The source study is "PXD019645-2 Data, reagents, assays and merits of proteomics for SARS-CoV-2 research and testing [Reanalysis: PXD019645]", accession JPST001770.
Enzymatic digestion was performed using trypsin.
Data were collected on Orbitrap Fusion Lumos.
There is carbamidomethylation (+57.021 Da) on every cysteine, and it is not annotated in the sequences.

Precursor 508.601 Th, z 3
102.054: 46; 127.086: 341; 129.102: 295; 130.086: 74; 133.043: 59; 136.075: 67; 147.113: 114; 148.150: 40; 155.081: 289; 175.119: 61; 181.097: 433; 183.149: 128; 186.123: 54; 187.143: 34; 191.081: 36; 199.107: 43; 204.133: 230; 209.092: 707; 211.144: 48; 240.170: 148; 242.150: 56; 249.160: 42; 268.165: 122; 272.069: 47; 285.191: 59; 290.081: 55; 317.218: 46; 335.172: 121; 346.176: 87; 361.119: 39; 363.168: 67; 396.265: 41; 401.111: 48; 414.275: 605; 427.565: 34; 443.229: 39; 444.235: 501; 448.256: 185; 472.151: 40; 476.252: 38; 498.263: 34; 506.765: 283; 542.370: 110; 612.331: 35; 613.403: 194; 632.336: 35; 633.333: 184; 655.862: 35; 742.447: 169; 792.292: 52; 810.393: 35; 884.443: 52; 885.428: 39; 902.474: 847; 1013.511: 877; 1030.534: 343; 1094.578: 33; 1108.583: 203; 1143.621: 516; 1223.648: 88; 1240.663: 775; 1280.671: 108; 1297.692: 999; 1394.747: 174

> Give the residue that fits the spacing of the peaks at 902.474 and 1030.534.
Measured gap 128.060 versus residue mass 128.059: a match to glutamine (Q).

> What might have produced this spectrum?
- EPGPLQCEAKPLGK (0.99)

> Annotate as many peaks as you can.
1297.69 -> y12, 1013.51 -> y9-NH3, 902.47 -> y8, 1240.66 -> y11, 209.09 -> b2-H2O, 414.28 -> y4, 1143.62 -> y10, 1030.53 -> y9, 127.09 -> int. PG-CO, 129.10 -> y1-H2O, 155.08 -> int. PG, 506.77 -> y9-H2O^2, 204.13 -> y2, 613.40 -> y6, 1394.75 -> y13, 742.45 -> y7, 183.15 -> int. PL-CO, 268.17 -> int. GPL, 147.11 -> y1, 542.37 -> y5, 1280.67 -> y12-NH3, 1223.65 -> y11-NH3, 130.09 -> y1-NH3, 363.17 -> b4-H2O, 133.04 -> imm C(cam), 242.15 -> int. LQ, 290.08 -> int. CE, 186.12 -> y2-H2O, 211.14 -> int. PL, 272.07 -> int. CE-H2O, 102.05 -> a1, 317.22 -> y3, 199.11 -> a2, 443.23 -> y8-NH3^2, 361.12 -> int. CEA, 476.25 -> b5-H2O, 612.33 -> y11-NH3^2

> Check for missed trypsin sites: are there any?
No missed cleavages.